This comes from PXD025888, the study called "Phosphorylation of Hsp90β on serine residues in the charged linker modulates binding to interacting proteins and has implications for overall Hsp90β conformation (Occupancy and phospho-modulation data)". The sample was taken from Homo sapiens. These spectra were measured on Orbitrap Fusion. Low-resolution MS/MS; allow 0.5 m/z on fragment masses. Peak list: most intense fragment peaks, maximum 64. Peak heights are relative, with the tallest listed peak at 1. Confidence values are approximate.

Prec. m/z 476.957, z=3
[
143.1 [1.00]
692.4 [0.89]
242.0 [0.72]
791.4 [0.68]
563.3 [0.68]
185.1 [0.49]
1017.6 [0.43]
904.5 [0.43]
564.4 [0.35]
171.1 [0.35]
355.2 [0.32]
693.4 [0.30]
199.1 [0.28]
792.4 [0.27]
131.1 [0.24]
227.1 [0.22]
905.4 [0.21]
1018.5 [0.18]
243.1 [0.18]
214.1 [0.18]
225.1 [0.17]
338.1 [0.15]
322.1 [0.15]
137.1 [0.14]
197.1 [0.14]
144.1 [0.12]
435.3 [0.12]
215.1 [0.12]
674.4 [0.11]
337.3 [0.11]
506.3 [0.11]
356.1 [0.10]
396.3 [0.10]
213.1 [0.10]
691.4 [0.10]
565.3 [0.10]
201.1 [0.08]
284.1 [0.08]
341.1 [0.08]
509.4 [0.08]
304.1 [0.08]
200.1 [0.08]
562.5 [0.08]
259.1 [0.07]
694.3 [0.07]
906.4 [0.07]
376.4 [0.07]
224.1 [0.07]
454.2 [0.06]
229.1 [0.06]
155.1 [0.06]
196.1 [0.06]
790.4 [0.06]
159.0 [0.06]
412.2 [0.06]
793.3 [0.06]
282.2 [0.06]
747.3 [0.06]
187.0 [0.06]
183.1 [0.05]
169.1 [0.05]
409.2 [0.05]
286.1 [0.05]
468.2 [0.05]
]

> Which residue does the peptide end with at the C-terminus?
Residue: arginine (R).

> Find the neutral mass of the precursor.
First m/z − 1.00728, then × 3: 1427.849 Da.

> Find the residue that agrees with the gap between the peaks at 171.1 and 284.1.
Observed 113.0, residue mass 113.1, matched to leucine or isoleucine (L/I).

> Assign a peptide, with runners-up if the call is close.
AVLQLLVEGALHR[Label:13C(6)15N(4)] (prob. 99%)

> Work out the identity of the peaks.
a2 143.1
y6 692.4
y7 791.4
y5 563.3
y1 185.1
y9 1017.6
y8 904.5
b2 171.1
y6 isotope 693.4
y7 isotope 792.4
y8 isotope 905.4
y9 isotope 1018.5
y6-NH3++ or y6-H2O++ 338.1
y2 322.1
y3 435.3
y6-H2O 674.4
y4 506.3
y7++ 396.3
b3 284.1
y9++ 509.4
y2-H2O 304.1
b4 412.2
y5++ 282.2